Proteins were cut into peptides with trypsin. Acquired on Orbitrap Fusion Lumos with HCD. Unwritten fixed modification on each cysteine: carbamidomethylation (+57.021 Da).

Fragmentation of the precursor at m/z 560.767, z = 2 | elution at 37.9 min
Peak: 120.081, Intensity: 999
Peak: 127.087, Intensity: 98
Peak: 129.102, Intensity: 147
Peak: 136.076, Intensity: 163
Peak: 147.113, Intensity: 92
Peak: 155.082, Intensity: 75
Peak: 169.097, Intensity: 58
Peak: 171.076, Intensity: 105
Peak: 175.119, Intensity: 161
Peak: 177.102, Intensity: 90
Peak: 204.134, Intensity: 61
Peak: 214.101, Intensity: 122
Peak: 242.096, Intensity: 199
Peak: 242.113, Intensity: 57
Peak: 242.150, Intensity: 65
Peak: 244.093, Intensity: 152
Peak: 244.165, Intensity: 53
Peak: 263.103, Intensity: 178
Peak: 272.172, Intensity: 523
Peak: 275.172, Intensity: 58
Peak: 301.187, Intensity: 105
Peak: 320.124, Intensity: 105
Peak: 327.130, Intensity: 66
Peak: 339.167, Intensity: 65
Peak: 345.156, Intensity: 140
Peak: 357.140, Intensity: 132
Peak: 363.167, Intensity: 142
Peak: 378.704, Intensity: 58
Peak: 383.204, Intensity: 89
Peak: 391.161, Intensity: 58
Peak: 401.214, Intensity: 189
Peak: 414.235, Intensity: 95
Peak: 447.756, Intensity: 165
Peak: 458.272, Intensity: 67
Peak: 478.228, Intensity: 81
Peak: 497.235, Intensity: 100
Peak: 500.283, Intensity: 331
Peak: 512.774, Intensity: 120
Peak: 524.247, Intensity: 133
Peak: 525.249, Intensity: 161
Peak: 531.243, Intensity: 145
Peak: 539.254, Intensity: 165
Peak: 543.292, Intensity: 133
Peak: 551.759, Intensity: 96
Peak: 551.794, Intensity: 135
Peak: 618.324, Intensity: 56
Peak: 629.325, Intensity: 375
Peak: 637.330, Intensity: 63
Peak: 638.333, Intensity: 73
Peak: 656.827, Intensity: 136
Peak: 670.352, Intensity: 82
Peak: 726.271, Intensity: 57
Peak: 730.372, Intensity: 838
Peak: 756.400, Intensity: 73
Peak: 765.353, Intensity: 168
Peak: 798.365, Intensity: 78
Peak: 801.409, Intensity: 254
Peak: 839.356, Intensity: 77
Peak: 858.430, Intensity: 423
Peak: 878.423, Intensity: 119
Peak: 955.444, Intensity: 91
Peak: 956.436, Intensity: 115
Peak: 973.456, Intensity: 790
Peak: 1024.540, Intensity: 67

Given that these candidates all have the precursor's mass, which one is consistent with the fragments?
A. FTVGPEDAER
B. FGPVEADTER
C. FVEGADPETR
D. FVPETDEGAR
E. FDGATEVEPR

Option E: FDGATEVEPR.

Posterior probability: 99%
Assigned peaks: 175.119 y1, 272.172 y2, 401.214 y3, 500.283 y4, 629.325 y5, 730.372 y6, 801.409 y7, 858.430 y8, 973.456 y9, 263.103 b2, 320.124 b3, 391.161 b4, 383.204 y3-H2O, 955.444 y9-H2O, 956.436 y9-NH3, 478.228 y9-H2O++, 363.167 a4, 551.759 precursor-H2O++, 244.093 int(DGA), 120.081 F immonium